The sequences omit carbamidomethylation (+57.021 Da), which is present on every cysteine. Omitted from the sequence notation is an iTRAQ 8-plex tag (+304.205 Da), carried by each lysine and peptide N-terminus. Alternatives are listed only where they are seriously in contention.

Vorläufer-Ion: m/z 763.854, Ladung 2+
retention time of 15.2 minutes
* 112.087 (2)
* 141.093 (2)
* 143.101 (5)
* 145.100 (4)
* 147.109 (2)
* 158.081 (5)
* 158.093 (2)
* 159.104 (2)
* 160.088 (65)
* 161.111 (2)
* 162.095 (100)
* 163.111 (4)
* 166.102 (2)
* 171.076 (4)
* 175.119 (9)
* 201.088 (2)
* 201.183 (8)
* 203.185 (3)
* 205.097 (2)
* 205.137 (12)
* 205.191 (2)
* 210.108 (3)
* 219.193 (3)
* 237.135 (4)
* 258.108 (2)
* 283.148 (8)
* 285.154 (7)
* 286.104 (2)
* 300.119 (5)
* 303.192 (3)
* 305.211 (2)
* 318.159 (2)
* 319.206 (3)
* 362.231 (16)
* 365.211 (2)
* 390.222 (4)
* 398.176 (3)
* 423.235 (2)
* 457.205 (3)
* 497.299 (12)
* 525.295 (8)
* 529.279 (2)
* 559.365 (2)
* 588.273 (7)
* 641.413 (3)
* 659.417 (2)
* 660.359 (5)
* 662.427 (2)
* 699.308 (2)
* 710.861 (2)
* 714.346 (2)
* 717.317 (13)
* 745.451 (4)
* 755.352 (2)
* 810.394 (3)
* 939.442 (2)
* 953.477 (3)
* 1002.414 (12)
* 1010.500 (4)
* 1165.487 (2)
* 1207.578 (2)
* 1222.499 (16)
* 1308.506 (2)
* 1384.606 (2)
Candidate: GYP(ox)GDEGGP(ox)GER [0.40] / none of these [0.60]
Identified fragments: b1 362.231; y7 717.317; a2 497.299; y10 1002.414; y1 175.119; b2 525.295; y6 588.273; int P(ox)GE 300.119; y4-NH3 457.205; b5 810.394; y7-H2O 699.308; imm R-NH3 112.087; y1-NH3 158.093; int P(ox)GD 286.104; y11 1165.487; b6 939.442; whole tag 305.211

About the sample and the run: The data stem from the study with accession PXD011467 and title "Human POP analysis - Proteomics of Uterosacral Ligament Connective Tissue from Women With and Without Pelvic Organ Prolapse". Species of origin: Homo sapiens. Recorded for this sample: material: uterosacral ligament connective tissue. The enzyme used for digestion was trypsin. Instrument used: Q Exactive.